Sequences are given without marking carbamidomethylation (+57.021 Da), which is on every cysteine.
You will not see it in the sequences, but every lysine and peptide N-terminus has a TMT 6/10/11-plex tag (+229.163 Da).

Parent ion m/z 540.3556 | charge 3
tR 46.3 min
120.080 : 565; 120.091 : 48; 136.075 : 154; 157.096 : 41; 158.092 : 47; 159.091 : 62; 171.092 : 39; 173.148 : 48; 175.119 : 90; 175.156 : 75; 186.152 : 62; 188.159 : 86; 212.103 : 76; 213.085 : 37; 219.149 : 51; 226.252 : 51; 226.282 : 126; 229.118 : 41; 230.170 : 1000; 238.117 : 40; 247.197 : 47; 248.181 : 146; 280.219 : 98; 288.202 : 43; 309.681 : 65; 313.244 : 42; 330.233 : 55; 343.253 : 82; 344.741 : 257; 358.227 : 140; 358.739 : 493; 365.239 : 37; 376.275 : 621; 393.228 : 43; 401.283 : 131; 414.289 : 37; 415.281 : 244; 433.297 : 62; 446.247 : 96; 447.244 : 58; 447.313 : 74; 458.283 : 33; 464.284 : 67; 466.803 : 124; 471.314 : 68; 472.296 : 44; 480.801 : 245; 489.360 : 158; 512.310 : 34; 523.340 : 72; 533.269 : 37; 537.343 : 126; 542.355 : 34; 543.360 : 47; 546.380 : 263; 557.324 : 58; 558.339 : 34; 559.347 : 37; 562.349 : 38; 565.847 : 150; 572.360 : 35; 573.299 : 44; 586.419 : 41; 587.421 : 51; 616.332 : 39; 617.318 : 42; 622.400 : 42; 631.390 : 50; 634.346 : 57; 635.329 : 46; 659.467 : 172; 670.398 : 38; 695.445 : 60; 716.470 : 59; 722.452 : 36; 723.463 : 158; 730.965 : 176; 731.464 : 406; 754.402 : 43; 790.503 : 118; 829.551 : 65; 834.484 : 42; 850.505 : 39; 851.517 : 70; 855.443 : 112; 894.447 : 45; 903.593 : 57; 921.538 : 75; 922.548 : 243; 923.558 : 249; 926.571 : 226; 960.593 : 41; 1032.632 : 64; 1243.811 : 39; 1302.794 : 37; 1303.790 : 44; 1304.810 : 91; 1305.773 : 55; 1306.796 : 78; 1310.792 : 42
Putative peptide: KEIMLGLK
Confidence: very high
Close rivals: none
Mods: only the fixed ones
Monoisotopic mass: 1618.0460 Da
Backbone bonds with an ion: 7 of 7
From protein: Glutamine--fructose-6-phosphate aminotransferase [isomerizing] 1 (GFPT1, Q06210)
Position in protein: 522-529
Protein's organism: Homo sapiens
Observed mass: 1618.045 Da
Residues whose order the peaks leave open: none
Peak annotations: y1 at 376.275, y2 at 489.360, y3 at 546.380, y4 at 659.467, y4^2 at 330.233, y5 at 790.503, y6 at 903.593, y7 at 1032.632, b1 at 587.421, b2 at 716.470, b2^2 at 358.739, b3 at 829.551, b3^2 at 415.281, b4 at 960.593, b4^2 at 480.801, b5^2 at 537.343, b6^2 at 565.847, b7^2 at 622.400, intact tag at 230.170

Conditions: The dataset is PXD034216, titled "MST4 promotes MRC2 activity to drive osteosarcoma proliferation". The sample was sourced from Homo sapiens. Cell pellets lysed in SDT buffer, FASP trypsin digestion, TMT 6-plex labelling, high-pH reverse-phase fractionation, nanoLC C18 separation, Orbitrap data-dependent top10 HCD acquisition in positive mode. Recorded for this sample: strain: SaOS-2; material: osteosarcoma cells; tmt mix: MST4 overexpression and empty vector control, three replicates each. The digest was prepared with trypsin. Tandem mass spectra were obtained on Orbitrap Fusion by means of HCD fragmentation.